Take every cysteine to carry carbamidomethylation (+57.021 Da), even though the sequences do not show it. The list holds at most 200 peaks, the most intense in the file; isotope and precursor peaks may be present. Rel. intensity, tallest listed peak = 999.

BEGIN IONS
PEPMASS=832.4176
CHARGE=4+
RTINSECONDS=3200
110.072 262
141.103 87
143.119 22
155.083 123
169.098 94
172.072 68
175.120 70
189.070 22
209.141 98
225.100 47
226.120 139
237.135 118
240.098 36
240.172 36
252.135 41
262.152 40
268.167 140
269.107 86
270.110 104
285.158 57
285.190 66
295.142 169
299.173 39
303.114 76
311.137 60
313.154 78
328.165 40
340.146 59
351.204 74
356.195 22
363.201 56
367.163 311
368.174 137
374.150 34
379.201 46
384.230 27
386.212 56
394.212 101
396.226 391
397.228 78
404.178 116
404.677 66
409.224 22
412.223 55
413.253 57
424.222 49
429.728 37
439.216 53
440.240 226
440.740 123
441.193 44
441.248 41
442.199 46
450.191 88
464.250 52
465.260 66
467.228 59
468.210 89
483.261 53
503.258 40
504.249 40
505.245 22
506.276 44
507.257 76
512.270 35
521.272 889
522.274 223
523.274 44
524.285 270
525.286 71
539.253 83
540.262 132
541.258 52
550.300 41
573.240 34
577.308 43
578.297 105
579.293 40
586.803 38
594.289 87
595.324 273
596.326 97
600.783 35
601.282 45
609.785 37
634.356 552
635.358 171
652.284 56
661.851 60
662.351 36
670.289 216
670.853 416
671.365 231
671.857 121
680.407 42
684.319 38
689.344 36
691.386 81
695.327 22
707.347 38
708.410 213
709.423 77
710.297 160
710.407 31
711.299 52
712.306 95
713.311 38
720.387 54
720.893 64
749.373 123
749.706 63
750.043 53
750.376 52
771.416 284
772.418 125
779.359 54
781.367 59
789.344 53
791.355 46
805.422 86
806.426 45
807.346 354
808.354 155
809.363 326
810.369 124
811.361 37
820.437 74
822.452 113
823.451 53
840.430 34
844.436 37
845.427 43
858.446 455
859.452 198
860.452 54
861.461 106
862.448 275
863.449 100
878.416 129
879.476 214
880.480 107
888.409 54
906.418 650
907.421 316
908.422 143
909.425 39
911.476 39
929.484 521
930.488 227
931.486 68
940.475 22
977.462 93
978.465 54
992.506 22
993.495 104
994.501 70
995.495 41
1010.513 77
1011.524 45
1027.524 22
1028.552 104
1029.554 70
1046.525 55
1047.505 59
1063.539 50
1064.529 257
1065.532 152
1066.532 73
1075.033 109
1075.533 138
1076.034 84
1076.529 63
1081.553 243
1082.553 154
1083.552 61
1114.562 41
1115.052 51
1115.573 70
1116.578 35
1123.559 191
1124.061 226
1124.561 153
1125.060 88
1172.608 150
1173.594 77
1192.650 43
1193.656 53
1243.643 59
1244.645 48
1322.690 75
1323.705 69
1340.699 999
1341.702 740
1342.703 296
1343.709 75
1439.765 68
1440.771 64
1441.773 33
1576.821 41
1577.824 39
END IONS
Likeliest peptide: PGLQQALNGMAPPGDTAMHVPAGSVASHLGTTSR (secure)
Elemental formula: C140H228N44O46S2
Monoisotopic mass: 3325.6296 Da
Share of listed intensity explained: 71%
Backbone bonds with an ion: 27 of 33
Protein: Tumor necrosis factor ligand superfamily member 8 (TNFSF8, P32971)
Residues: 3-36
Marked peaks: y1 at 175.120, y2 at 262.152, y3 at 363.201, y4 at 464.250, y5 at 521.272, y6 at 634.356, y7 at 771.416, y7^2 at 386.212, y8 at 858.446, y8^2 at 429.728, y9 at 929.484, y10 at 1028.552, y12 at 1172.608, y12^2 at 586.803, y13 at 1243.643, y14 at 1340.699, y14^2 at 670.853, y15 at 1439.765, y15^2 at 720.387, y16 at 1576.821, y19^2 at 940.475, y22^2 at 1075.033, y23^2 at 1123.559, y23^3 at 749.373, b2 at 155.083, b3 at 268.167, b4 at 396.226, b5 at 524.285, b6 at 595.324, b7 at 708.410, b8 at 822.452, b9 at 879.476, b10 at 1010.513, b11 at 1081.553, y5-18 at 503.258, y5-17 at 504.249, y5-18^2 at 252.135, y8-18 at 840.430, y9-18 at 911.476, y14-18 at 1322.690, y14-18^2 at 661.851, y17-18^2 at 845.427, y23-18^2 at 1114.562, b4-17 at 379.201, b5-18 at 506.276, b5-17 at 507.257, b6-18 at 577.308, b6-17 at 578.297, b7-17 at 691.386, b8-17 at 805.422, b9-18 at 861.461, b9-17 at 862.448, b10-18 at 992.506, b10-17 at 993.495, b11-18 at 1063.539, b11-17 at 1064.529, a3 at 240.172, int(AP-28) at 141.103, int(AP) at 169.098, int(NG) at 172.072, int(GM) at 189.070, int(HV-28) at 209.141, int(SH) at 225.100, int(PAG) at 226.120, int(HV) at 237.135, int(MH) at 269.107, int(PGD) at 270.110, int(LNG) at 285.158, int(GLQ) at 299.173, int(NGM) at 303.114, int(PAGS) at 313.154, int(QQA) at 328.165, int(AMH) at 340.146, int(ALNG) at 356.195, int(PPGD) at 367.163, int(MHV) at 368.174, int(NGMA) at 374.150, int(ASHL) at 409.224, int(PAGSV) at 412.223, int(AMHV) at 439.216, int(TAMH) at 441.193, int(LQQA) at 441.248, int(PPGDT) at 468.210, int(PAGSVA) at 483.261, int(PPGDTA) at 539.253, int(PGDTAM) at 573.240, immonium H at 110.072, b4 13C at 397.228, y5 13C at 522.274, y5 13C2 at 523.274, b5 13C at 525.286, b6 13C at 596.326, y6 13C at 635.358, y14-18^2 13C at 662.351, y15^2 13C at 720.893, y23^3 13C at 749.706, y23^3 13C2 at 750.043, y23^3 13C3 at 750.376, y7 13C at 772.418, b8-17 13C at 806.426, b8 13C at 823.451, y8 13C at 859.452, y8 13C2 at 860.452, b9-17 13C at 863.449, b9 13C at 880.480, y9 13C at 930.488, y9 13C2 at 931.486, b10-17 13C at 994.501, b10 13C at 1011.524, y10 13C at 1029.554, b11-17 13C at 1065.532, b11-17 13C2 at 1066.532, y22^2 13C at 1075.533, y22^2 13C2 at 1076.034, y22^2 13C3 at 1076.529, b11 13C at 1082.553, b11 13C2 at 1083.552, y23^2 13C at 1124.061, y23^2 13C2 at 1124.561, y23^2 13C3 at 1125.060, y13 13C at 1244.645, y14 13C at 1341.702, y14 13C2 at 1342.703, y14 13C3 at 1343.709, y15 13C at 1440.771, y15 13C2 at 1441.773, y16 13C at 1577.824

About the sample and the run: Derived from Homo sapiens. How were the ions fragmented? By HCD.